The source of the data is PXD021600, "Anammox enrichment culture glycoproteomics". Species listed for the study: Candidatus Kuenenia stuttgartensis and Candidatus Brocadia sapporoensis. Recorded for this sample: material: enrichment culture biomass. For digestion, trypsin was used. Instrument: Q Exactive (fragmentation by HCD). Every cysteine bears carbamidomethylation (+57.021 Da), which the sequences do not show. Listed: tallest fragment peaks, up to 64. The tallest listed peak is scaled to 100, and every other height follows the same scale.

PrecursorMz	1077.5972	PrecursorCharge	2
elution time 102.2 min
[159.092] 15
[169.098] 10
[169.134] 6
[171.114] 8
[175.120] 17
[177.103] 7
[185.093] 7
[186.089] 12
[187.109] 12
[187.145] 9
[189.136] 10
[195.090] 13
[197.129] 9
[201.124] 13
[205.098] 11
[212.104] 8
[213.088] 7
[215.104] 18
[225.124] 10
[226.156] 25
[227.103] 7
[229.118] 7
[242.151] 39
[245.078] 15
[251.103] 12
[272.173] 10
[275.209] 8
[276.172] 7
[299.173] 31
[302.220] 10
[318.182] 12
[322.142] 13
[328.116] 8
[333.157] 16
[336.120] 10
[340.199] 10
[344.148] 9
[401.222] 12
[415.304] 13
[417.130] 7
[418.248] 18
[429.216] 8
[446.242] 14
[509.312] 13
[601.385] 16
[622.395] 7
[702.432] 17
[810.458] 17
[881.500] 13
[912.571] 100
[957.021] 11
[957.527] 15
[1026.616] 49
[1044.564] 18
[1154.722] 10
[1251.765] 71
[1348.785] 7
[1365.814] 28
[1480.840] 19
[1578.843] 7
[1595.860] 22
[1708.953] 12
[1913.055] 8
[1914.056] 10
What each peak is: 159.092 immonium W | 177.103 int. GF-CO | 186.089 int. QG | 189.136 y1 | 201.124 int. LD-CO | 205.098 int. GF | 212.104 int. NP | 225.124 b2-NH3 | 226.156 int. PK | 229.118 int. LD | 242.151 b2 | 299.173 b3 | 302.220 y2 | 318.182 int. GFL | 333.157 int. QGF | 340.199 int. NPK | 344.148 int. LDD | 401.222 int. ITW | 415.304 y3 | 418.248 a4 | 429.216 b4-NH3 | 446.242 b4 | 601.385 y4 | 702.432 y5 | 912.571 y7 | 957.021 y16^2 | 957.527 y16^2 13C | 1026.616 y8 | 1251.765 y10 | 1348.785 y11-NH3 | 1365.814 y11 | 1480.840 y12 | 1578.843 y13-NH3 | 1595.860 y13 | 1708.953 y14 | 1913.055 y16 | 1914.056 y16 13C
Putative peptide: LQGFLDDNPKNPITWLIR[+14.0157]
Confidence: fairly confident
Modifications: methylation on R18
Explained intensity: 71%
Protein: Nitrite oxidoreductase subunit B (narH, Q1PZD5)
Location: 268-285
Taxon: Kuenenia stuttgartiensis
Observed mass: 2153.180 Da